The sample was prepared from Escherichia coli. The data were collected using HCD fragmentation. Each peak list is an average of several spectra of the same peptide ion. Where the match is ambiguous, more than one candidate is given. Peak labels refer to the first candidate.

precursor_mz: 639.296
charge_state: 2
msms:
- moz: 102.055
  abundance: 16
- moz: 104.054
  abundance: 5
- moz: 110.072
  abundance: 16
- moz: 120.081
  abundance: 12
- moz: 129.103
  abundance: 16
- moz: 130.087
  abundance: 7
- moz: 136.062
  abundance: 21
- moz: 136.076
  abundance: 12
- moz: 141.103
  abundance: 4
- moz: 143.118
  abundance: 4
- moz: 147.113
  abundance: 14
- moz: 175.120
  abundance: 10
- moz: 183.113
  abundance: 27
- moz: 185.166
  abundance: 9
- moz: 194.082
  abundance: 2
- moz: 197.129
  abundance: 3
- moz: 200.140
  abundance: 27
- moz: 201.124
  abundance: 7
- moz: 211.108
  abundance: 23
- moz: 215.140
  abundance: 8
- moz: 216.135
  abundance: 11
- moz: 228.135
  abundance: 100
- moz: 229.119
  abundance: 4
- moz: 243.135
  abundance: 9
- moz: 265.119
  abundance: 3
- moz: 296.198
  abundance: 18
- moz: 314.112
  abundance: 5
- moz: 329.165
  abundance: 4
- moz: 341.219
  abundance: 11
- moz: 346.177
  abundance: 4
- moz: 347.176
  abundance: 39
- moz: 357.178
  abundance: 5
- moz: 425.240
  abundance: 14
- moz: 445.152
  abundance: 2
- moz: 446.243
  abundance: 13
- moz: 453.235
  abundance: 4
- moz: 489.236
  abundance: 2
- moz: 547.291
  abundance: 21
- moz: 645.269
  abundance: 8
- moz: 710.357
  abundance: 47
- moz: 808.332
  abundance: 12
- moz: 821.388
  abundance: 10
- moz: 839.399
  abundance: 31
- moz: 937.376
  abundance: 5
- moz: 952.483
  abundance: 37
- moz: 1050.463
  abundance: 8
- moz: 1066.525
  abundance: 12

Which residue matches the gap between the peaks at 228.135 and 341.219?
Delta = 113.084; match: leucine or isoleucine (L/I) (residue mass 113.084).

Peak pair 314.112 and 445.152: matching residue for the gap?
Observed 131.040, residue mass 131.040, matched to methionine (M).

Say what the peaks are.
147.113 y1, 314.112 y2, 445.152 y3, 645.269 y5, 808.332 y6, 937.376 y7, 1050.463 y8, 228.135 b2, 341.219 b3, 129.103 y1-H2O, 130.087 y1-NH3, 216.135 y2-H3PO4, 347.176 y3-H3PO4, 446.243 y4-H3PO4, 547.291 y5-H3PO4, 710.357 y6-H3PO4, 839.399 y7-H3PO4, 952.483 y8-H3PO4, 1066.525 y9-H3PO4, 211.108 b2-NH3, 453.235 b4-NH3, 200.140 a2, 183.113 int. TV-H2O, 201.124 int. TV, 215.140 int. LE-CO, 243.135 int. LE, 265.119 int. YT, 357.178 int. NLE, 102.055 Imm-E, 104.054 Imm-M, 136.076 Imm-Y

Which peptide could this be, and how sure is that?
LNLEYTVMS[+79.9663]K [near certain]

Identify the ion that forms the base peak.
Peak m/z 228.135 -> b2: the first 2 residues (LN), charge 1+.

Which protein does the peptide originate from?
Glutamine--tRNA ligase (glnS, P00962), residues 262 to 271.